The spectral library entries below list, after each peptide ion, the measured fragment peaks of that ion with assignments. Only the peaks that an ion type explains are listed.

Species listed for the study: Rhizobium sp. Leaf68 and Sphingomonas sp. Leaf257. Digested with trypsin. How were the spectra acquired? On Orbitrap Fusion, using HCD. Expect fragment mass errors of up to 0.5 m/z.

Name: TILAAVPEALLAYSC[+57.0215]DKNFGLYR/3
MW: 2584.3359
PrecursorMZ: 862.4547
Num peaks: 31
136.14 6 imm Y
157.13 4 y(1)-H2O
175.06 2 y(1)
187.14 79 a(2)
215.12 46 b(2)
310.30 3 b(3)-H2O
328.25 17 b(3)
338.17 3 y(2)
381.27 7 b(4)-H2O
399.23 11 b(4)
452.28 16 b(5)-H2O
453.25 5 b(5)-H2O isotope
470.31 10 b(5)
471.30 2 b(5) isotope
508.36 4 y(4)
551.42 7 b(6)-H2O
569.31 4 b(6)
655.38 3 y(5)
666.31 3 b(7)
673.18 8 y(17) 3+
769.42 3 y(6)
803.91 5 y(13) 2+
896.13 9 y(15) 2+
960.64 3 y(16) 2+
1009.24 100 y(17) 2+
1012.48 3 y(8)
1058.81 14 y(18) 2+
1094.26 9 y(19) 2+
1129.75 6 y(20) 2+
1493.72 3 y(12)
1494.67 2 y(12) isotope
Estimated confidence: 0.99

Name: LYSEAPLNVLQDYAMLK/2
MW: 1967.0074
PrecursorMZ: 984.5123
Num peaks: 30
129.10 17 y(1)-H2O
130.10 19 y(1)-NH3
136.12 69 imm Y
147.09 34 y(1)
249.14 100 a(2)
260.15 24 y(2)
277.12 65 b(2)
346.13 25 b(3)-H2O
364.17 30 b(3)
373.23 22 y(3)-H2O
391.29 26 y(3)
462.32 26 y(4)
465.25 10 a(4)
475.20 40 b(4)-H2O
493.21 13 b(4)
536.30 35 a(5)
546.27 51 b(5)-H2O
564.35 23 b(5)
625.33 38 y(5)
703.01 98 y(12) 2+
738.59 33 y(13) 2+
740.32 32 y(6)
741.46 12 y(6) isotope
868.48 36 y(7)
869.45 14 y(7) isotope
981.53 63 y(8)
1080.64 24 y(9)
1081.69 9 y(9) isotope
1194.64 9 y(10)
1404.79 23 y(12)
Estimated confidence: 0.99

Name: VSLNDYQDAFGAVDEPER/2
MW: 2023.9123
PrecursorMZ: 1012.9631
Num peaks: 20
159.05 14 a(2)
175.12 45 y(1)
187.10 17 b(2)
282.17 24 b(3)-H2O
401.28 100 y(3)
414.21 22 b(4)
512.22 33 b(5)-NH3 or y(4)-H2O
529.26 24 b(5)
530.18 48 y(4)
645.27 72 y(5)
646.42 32 y(5) isotope
744.31 59 y(6)
745.29 20 y(6) isotope
815.36 30 y(7)
872.39 76 y(8)
873.40 25 y(8) isotope
907.41 15 a(8)
1019.54 42 y(9)
1090.62 31 y(10)
1091.63 26 y(10) isotope
Estimated confidence: 0.99

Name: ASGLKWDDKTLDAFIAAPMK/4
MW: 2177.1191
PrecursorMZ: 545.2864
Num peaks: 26
120.08 96 imm F
129.12 39 y(1)-H2O
147.11 18 y(1)
198.07 9 b(3)-H2O
229.09 19 b(5) 2+
278.20 10 y(2)
301.19 13 a(4)
329.21 11 b(4)
375.24 91 y(3)
376.19 14 y(3) isotope
446.26 36 y(4)
447.25 8 y(4) isotope
457.36 12 b(5)
517.35 100 y(5)
518.27 19 y(5) isotope
552.00 8 b(10) 2+
608.51 12 b(11) 2+
626.28 8 b(6)-NH3
630.36 30 y(6)
631.23 12 y(6) isotope
643.27 22 b(6)
644.26 8 b(6) isotope
666.05 18 b(12) 2+
701.45 15 b(13) 2+
758.46 10 b(7)
774.91 22 b(14) 2+
Estimated confidence: 0.99

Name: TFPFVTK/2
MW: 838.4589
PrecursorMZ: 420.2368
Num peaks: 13
120.07 29 imm F
129.14 7 y(1)-H2O
147.11 7 y(1)
221.14 100 a(2)
230.16 4 y(2)-H2O
248.17 13 y(2)
249.14 10 b(2)
296.20 11 y(5) 2+
347.24 13 y(3)
494.38 10 y(4)
573.34 3 y(5)-H2O
591.38 33 y(5)
592.38 4 b(5)
Estimated confidence: 0.99

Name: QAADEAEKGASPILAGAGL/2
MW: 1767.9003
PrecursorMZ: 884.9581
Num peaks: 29
132.15 19 y(1)
172.10 37 a(2)
183.13 55 b(2)-NH3
189.07 100 y(2)
200.12 81 b(2)
242.18 29 y(3)-H2O
260.10 38 y(3)
271.16 34 b(3)
299.21 48 y(4)-H2O
317.21 47 y(4)
368.18 26 b(4)-H2O
369.15 40 b(4)-NH3
370.20 63 y(5)-H2O
386.13 15 b(4)
388.21 85 y(5)
497.23 17 b(5)-H2O
501.32 56 y(6)
515.23 20 b(5)
568.32 15 b(6)-H2O
634.93 42 b(13) 2+
697.23 32 b(7)-H2O
711.45 56 y(8)
712.43 17 y(8) isotope
715.36 20 b(7)
755.40 52 b(16) 2+
876.11 72 parent-H2O 2+
1040.40 14 b(11)-H2O
1041.48 28 b(11)-NH3
1058.53 33 b(11)
Estimated confidence: 0.99